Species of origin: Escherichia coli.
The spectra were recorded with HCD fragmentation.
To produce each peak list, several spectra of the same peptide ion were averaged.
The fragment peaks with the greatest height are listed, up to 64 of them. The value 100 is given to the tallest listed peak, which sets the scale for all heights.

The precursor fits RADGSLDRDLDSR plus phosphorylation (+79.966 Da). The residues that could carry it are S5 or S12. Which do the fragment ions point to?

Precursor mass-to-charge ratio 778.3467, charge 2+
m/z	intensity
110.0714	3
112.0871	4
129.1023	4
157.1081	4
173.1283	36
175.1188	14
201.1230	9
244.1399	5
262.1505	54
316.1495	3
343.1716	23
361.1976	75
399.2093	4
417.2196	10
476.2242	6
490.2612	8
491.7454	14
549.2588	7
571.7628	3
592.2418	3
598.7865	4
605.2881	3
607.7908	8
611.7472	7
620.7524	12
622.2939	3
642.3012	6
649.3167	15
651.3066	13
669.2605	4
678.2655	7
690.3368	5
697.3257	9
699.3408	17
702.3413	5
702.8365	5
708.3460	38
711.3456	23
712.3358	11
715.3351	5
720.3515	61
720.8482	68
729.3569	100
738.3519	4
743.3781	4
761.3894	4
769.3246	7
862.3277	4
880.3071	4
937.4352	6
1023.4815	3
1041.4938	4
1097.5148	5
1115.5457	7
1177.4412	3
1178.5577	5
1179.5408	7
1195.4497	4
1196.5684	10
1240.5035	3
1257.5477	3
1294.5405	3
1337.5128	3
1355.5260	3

Putting the modification on S5 matches y2 at 262.1505, y4 at 490.2612 and y6 at 761.3894; putting it on S12 does not. S5 is the modified position, so the peptide reads RADGS(+79.97)LDRDLDSR.

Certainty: 99%
Ions assigned: 112.0871 imm R-NH3, 157.1081 y1-H2O, 175.1188 y1, 244.1399 y2-H2O, 262.1505 y2, 316.1495 int LDS, 343.1716 b3, 490.2612 y4, 598.7865 b11-H3PO4++, 605.2881 y5, 642.3012 b12-H3PO4++, 651.3066 y12-H3PO4++, 697.3257 b7-H3PO4, 729.3569 p-H3PO4++, 743.3781 y6-H2O, 761.3894 y6, 1115.5457 y10-H3PO4, 1196.5684 b11-H3PO4, 1294.5405 b11